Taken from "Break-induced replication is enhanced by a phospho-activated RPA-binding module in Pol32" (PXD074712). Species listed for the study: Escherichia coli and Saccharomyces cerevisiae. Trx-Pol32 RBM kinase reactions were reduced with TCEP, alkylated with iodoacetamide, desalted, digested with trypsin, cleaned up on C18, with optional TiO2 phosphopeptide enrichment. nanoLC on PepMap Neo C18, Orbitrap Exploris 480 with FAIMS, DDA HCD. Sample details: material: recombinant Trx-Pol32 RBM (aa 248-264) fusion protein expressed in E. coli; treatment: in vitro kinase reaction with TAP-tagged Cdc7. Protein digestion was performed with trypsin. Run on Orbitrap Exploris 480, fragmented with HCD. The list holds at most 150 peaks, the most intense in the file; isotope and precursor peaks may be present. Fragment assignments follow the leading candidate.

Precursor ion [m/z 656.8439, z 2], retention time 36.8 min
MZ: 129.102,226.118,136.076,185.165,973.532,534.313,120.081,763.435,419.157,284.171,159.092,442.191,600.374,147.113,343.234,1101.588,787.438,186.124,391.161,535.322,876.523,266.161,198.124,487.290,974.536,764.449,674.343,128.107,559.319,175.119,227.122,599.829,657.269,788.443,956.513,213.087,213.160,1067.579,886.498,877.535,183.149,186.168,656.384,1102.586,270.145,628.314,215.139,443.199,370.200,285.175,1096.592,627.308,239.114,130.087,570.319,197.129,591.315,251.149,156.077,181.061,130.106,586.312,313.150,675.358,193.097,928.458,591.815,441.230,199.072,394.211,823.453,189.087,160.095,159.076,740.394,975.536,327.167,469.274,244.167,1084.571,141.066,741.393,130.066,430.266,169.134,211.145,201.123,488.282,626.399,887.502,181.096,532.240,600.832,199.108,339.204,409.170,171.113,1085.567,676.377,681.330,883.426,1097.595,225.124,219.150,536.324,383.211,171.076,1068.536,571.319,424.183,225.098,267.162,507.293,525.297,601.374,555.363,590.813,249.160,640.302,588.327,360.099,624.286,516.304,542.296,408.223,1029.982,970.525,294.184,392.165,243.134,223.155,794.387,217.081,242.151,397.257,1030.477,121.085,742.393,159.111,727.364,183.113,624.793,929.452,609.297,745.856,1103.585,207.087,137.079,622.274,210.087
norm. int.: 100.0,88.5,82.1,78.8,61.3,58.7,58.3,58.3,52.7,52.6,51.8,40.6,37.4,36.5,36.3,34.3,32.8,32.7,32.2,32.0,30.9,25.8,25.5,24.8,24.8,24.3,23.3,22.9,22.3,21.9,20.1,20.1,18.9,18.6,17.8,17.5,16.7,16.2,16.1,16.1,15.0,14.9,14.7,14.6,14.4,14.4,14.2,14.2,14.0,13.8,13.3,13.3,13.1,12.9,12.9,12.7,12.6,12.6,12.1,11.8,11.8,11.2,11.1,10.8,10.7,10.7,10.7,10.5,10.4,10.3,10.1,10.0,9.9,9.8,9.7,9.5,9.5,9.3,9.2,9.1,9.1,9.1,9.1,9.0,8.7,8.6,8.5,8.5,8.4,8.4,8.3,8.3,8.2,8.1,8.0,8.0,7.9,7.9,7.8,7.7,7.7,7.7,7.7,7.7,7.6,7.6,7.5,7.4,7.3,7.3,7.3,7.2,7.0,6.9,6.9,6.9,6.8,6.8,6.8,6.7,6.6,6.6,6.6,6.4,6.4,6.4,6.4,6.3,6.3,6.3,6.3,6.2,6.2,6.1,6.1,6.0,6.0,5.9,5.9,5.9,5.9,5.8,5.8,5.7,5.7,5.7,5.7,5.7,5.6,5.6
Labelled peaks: y1 at 147.113 | y3 at 343.234 | y4 at 430.266 | y5 at 487.290 | y6 at 600.374 | y7 at 763.435 | y8 at 876.523 | y10 at 1096.592 | b2 at 217.081 | b8 at 883.426 | y1-H2O at 129.102 | y1-NH3 at 130.087 | y5-H2O at 469.274 | b2-H2O at 199.072 | b4-H2O at 419.157 | b5-H2O at 532.240 | a2 at 189.087 | imm(Y) at 136.076 | y1-H2O isotope at 130.106 | imm(Y) isotope at 137.079 | y6 isotope at 601.374 | y10 isotope at 1097.595
Rank 1: ESGYLYLGSPVK 99%
Chemical formula: C61H93N13O19
Calculated monoisotopic mass: 1311.6711 Da
Precursor mass error: +1.7 ppm
Share of listed intensity explained: 24%
Bonds covered: 8 of 11
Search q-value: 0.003
Source protein: Protein YrdA (yrdA, P0A9W9)
Protein positions: 137-148
Organism: Escherichia coli
Specificity: one end was not made by the enzyme
Residues the ladder does not order: E1-S2, G3-Y4, P10-V11